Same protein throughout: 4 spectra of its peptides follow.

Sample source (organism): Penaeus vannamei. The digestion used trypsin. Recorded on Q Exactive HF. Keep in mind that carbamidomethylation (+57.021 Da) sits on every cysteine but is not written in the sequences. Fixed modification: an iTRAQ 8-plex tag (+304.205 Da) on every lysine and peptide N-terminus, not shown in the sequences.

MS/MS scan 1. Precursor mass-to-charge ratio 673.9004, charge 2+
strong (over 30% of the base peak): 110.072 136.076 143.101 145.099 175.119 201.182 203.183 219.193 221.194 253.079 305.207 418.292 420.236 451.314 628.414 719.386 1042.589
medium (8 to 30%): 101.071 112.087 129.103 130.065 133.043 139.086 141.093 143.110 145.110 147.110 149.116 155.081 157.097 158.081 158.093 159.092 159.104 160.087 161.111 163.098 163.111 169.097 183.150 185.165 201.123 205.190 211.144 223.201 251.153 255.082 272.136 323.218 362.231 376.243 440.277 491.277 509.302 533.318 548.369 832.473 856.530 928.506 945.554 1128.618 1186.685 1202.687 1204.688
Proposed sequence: GELDLLINR, very high, 99%
Ions assigned:
* 175.119 = y1 +R
* 628.414 = y5
* 856.530 = y7 +LD
* 362.231 = b1 +G
* 491.277 = b2 +E
* 719.386 = b4 +LD
* 832.473 = b5 +L
* 945.554 = b6 +L
* 158.093 = y1-NH3
* 272.136 = y2-NH3
* 112.087 = R-NH3 immonium

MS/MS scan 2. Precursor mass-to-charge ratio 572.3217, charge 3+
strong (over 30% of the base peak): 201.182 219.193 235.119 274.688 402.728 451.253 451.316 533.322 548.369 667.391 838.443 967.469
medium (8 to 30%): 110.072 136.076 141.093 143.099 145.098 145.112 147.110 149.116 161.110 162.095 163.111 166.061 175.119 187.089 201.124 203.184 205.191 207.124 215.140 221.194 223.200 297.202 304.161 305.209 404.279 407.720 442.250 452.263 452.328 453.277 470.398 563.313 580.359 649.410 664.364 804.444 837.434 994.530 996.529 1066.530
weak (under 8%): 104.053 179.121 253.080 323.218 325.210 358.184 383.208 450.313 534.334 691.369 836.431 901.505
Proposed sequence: VEMTSDVTPK, very high, 99%
Ions assigned:
* 451.316 = y1 +K
* 548.369 = y2 +P
* 274.688 = y2++
* 649.410 = y3 +T
* 325.210 = y3++
* 404.279 = b1 +V
* 533.322 = b2 +E
* 664.364 = b3 +M
* 967.469 = b6 +TSD
* 1066.530 = b7 +V
* 104.053 = M immonium
* 305.209 = intact tag

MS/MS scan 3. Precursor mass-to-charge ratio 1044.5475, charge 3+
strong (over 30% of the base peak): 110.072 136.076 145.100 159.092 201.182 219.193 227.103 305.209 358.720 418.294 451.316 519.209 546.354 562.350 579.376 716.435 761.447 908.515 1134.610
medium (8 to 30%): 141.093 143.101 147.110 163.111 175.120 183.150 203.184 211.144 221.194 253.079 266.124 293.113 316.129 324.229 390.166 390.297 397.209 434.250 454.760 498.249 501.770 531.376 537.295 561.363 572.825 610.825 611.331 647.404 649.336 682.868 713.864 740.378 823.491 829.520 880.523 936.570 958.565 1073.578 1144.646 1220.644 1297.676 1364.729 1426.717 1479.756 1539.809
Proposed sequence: IQTNFPEYELIDGYWEIHQK, very high, 99%
Ions assigned:
* 451.316 = y1 +K
* 579.376 = y2 +Q
* 716.435 = y3 +H
* 358.720 = y3++
* 829.520 = y4 +I
* 958.565 = y5 +E
* 1144.646 = y6 +W
* 572.825 = y6++
* 1364.729 = y8 +GY
* 682.868 = y8++
* 1479.756 = y9 +D
* 740.378 = y9++
* 418.294 = b1 +I
* 546.354 = b2 +Q
* 647.404 = b3 +T
* 761.447 = b4 +N
* 908.515 = b5 +F
* 1134.610 = b7 +PE
* 1297.676 = b8 +Y
* 1426.717 = b9 +E
* 1539.809 = b10 +L
* 561.363 = y2-H2O
* 562.350 = y2-NH3
* 390.297 = a1
* 880.523 = a5
* 227.103 = PE internal
* 266.124 = HQ internal
* 293.113 = EY internal
* 316.129 = WE internal
* 390.166 = PEY internal
* 519.209 = PEYE internal
* 110.072 = H immonium
* 136.076 = Y immonium
* 159.092 = W immonium

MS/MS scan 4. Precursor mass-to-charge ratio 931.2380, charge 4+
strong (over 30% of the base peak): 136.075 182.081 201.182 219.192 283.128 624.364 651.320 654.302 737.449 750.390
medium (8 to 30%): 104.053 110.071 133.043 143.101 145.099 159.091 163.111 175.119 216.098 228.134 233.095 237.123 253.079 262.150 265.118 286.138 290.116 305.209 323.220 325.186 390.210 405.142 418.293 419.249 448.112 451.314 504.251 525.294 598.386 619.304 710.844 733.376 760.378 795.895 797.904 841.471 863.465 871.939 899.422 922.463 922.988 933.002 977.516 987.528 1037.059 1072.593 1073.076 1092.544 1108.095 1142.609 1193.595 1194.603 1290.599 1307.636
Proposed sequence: GYVIPGDENKYEVAASLNTDNLVFNSQR, very high, 99%
Ions assigned:
* 175.119 = y1 +R
* 390.210 = y3 +SQ
* 504.251 = y4 +N
* 651.320 = y5 +F
* 750.390 = y6 +V
* 863.465 = y7 +L
* 977.516 = y8 +N
* 1092.544 = y9 +D
* 1193.595 = y10 +T
* 1307.636 = y11 +N
* 525.294 = b2 +GY
* 624.364 = b3 +V
* 737.449 = b4 +I
* 841.471 = b10++
* 987.528 = b12++ +YE
* 1037.059 = b13++ +V
* 1108.095 = b15++ +AA
* 1290.599 = y11-NH3
* 1142.609 = b16-H2O++
* 216.098 = NT internal
* 228.134 = LN internal
* 136.075 = Y immonium
* 1194.603 = y10 M+1

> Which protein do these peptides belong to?
Beta-1,3-glucan-binding protein (C7M84_006714, A0A3R7PKG4).